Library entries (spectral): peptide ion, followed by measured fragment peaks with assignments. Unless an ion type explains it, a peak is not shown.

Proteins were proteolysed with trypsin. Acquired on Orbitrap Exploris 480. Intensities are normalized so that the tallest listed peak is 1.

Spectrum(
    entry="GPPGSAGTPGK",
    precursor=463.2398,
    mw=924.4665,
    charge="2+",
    peaks={
    127.087: (0.406, "a2"),
    147.113: (0.011, "y1"),
    155.082: (0.247, "b2"),
    204.134: (0.012, "y2"),
    252.134: (0.015, "b3"),
    283.176: (0.011, "y3-H2O"),
    301.187: (0.122, "y3"),
    402.235: (0.015, "y4"),
    441.246: (0.015, "y5-H2O"),
    459.256: (0.019, "y5"),
    471.220: (0.064, "internal PGSAGT"),
    530.293: (0.025, "y6"),
    607.284: (0.014, "b8-H2O"),
    617.325: (0.035, "y7"),
    625.295: (0.015, "b8"),
    656.337: (0.017, "y8-H2O"),
    674.347: (0.117, "y8"),
    753.389: (0.157, "y9-H2O"),
    771.400: (1.000, "y9"),
    868.452: (0.093, "y10")
}
)
Assignment confidence: firm, 99%